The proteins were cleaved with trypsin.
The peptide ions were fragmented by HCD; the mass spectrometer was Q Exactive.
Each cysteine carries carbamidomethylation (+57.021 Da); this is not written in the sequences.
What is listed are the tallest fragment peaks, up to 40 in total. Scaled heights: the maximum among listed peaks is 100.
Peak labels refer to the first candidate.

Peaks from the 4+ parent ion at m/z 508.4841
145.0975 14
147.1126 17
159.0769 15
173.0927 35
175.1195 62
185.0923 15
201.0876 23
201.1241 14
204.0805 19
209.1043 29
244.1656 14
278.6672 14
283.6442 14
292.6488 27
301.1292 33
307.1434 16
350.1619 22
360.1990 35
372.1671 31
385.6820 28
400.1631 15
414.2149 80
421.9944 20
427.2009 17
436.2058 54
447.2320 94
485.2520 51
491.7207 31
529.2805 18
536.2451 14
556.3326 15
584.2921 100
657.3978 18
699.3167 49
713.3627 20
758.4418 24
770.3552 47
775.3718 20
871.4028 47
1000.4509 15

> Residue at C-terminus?
Arginine, i.e. R.

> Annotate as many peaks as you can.
175.1195 is y1 +R, 360.1990 is y3 +GQ, 447.2320 is y4 +S, 584.2921 is y5 +H, 292.6488 is y5²⁺, 699.3167 is y6 +D, 350.1619 is y6²⁺, 770.3552 is y7 +A, 385.6820 is y7²⁺, 871.4028 is y8 +T, 436.2058 is y8²⁺, 1000.4509 is y9 +E, 536.2451 is y10²⁺ +A, 414.2149 is b3 +IYH, 485.2520 is b4 +A, 713.3627 is b6 +VE, 283.6442 is y5-H2O²⁺, 427.2009 is y8-H2O²⁺, 491.7207 is y9-H2O²⁺, 145.0975 is int. TA-CO, 173.0927 is int. TA, 201.0876 is int. AE, 209.1043 is int. HA, 301.1292 is int. YH, 372.1671 is int. YHA

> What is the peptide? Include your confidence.
IYHAVESCAETADHSGQR, confident

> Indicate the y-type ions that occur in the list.
y1, y3, y4, y5, y6, y7, y8, y9 and y10.

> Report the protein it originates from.
Poly(ADP-ribose) glycohydrolase (PARG, Q86W56), residues 956 to 973.

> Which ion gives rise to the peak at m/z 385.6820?
At m/z 385.6820: y7²⁺, corresponding to the last 7 residues (ADHSGQR), charge 2+.